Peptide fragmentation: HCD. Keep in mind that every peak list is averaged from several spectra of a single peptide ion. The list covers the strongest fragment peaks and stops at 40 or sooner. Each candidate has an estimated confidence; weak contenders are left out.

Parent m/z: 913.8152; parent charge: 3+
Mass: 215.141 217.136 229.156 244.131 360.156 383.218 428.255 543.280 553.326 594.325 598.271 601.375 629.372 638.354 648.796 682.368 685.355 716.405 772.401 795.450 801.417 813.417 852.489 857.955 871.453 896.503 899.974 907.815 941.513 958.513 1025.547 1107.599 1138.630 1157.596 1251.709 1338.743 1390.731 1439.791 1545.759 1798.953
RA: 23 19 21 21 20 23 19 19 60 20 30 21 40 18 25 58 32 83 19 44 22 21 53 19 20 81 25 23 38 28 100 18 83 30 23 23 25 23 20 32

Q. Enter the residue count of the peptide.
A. A total of 26 residues.

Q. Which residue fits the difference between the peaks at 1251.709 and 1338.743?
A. Between the peaks lies a gap of 87.034, matching serine (S), for which the residue mass is 87.032.

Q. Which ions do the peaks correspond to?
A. int(TL) at 215.141, int(PFD) at 360.156, y3 at 383.218, b4 at 428.255, b5 at 543.280, y5 at 553.326, y6 at 682.368, b7 at 685.355, y7 at 795.450, b16++ at 801.417, b9 at 813.417, b17++ at 857.955, y8 at 896.503, y16++ at 899.974, precursor-H2O+++ at 907.815, b10 at 941.513, y9 at 1025.547, y10 at 1138.630, y11 at 1251.709, y12 at 1338.743, y13 at 1439.791, y16 at 1798.953

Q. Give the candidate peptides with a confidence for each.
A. KAIDDAAAGKPFDTSLLETLEGLAHR
Certainty: firm, 99%

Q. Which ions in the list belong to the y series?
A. y3, y5, y6, y7, y8, y9, y10, y11, y12, y13 and y16.

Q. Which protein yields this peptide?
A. tRNA hydroxylation protein P (trhP, P76403), residues 307 to 332.